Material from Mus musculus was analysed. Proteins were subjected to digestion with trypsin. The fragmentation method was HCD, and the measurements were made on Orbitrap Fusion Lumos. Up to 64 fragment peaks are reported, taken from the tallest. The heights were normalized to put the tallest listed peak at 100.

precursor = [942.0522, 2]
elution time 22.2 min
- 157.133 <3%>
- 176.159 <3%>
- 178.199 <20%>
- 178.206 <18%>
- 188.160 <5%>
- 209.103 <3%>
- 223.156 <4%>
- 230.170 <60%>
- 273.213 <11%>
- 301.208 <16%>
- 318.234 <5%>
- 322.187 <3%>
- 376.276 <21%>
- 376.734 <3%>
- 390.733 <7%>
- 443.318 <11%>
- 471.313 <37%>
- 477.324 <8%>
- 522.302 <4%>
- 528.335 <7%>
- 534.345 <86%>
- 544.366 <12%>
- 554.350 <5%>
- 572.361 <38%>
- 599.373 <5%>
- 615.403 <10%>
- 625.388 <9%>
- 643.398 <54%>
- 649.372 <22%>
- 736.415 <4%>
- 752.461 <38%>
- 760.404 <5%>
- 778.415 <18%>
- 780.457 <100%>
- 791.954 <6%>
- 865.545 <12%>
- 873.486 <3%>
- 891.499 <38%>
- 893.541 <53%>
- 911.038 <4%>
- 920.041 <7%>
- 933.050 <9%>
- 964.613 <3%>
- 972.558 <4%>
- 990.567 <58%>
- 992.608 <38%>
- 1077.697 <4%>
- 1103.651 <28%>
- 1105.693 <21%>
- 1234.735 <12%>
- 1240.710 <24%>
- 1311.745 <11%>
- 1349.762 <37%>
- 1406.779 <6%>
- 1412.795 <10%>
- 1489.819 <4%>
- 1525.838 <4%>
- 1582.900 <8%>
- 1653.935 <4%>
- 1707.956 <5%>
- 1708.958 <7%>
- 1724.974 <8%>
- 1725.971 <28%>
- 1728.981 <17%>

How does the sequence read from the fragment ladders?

The uncharged mass of the precursor at m/z 942.0522 (2+) is 1882.090 Da.

y series from the C-terminal end, starting value H2O + H+ (19.018):
y1 376.276: +357.258 = K(+229.16)
y2 477.324: +101.048 = T
y3 534.345: +57.021 = G
y4 649.372: +115.027 = D
y5 778.415: +129.043 = E
y6 891.499: +113.084 = L/I
y7 990.567: +99.068 = V
y8 1103.651: +113.084 = L/I
y9 1240.710: +137.059 = H
y10 1311.745: +71.035 = A
y11 1412.795: +101.050 = T
y? 1582.900: +170.105 = a gap, perhaps A + V, or G + L/I
The whole peptide (MH+) lies 300.20 above the last y ion, matching A with the terminal +229.16

Start at 1.007 (a proton) and follow the b series from the N-terminus:
b1 301.208: +300.201 = A with the terminal +229.16
b? 471.313: +170.105 = a gap, perhaps A + V, or G + L/I
b? 572.361: +101.048 = T
b? 643.398: +71.037 = A
b? 780.457: +137.059 = H
b? 893.541: +113.084 = L/I
b? 992.608: +99.067 = V
b? 1105.693: +113.085 = L/I
b? 1234.735: +129.042 = E
b? 1349.762: +115.027 = D
b? 1406.779: +57.017 = G
Step from the last b ion to MH+ less water: 458.31 = a gap, perhaps K(+229.16) + T

Reading, N- to C-terminus: [TMT6plex]-A[gap 170.105]TAHLVLEDGTK[TMT6plex] (unresolved stretches are given as masses). Mass does not tell L from I, so L stands for either.

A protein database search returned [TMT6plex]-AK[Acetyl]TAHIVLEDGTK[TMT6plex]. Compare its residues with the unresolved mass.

170.105 Da is K[Acetyl], whose residues add up to 170.106.
The whole peptide comes to 1882.093 Da, against 1882.090 measured.

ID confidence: fairly confident, 90%
Fragment annotation: 376.276 y1, 477.324 y2, 534.345 y3, 649.372 y4, 778.415 y5, 891.499 y6, 990.567 y7, 1103.651 y8, 1240.710 y9, 1311.745 y10, 1412.795 y11, 1582.900 y12, 791.954 y12^2, 301.208 b1, 471.313 b2, 572.361 b3, 643.398 b4, 780.457 b5, 893.541 b6, 992.608 b7, 1105.693 b8, 1234.735 b9, 1349.762 b10, 1406.779 b11, 760.404 y5-H2O, 873.486 y6-H2O, 972.558 y7-H2O, 554.350 b3-H2O, 625.388 b4-H2O, 1489.819 b12-H2O, 273.213 a1, 443.318 a2, 544.366 a3, 615.403 a4, 752.461 a5, 865.545 a6, 964.613 a7, 1077.697 a8, 933.050 p-H2O^2, 209.103 internal AH, 322.187 internal AHI, 230.170 whole tag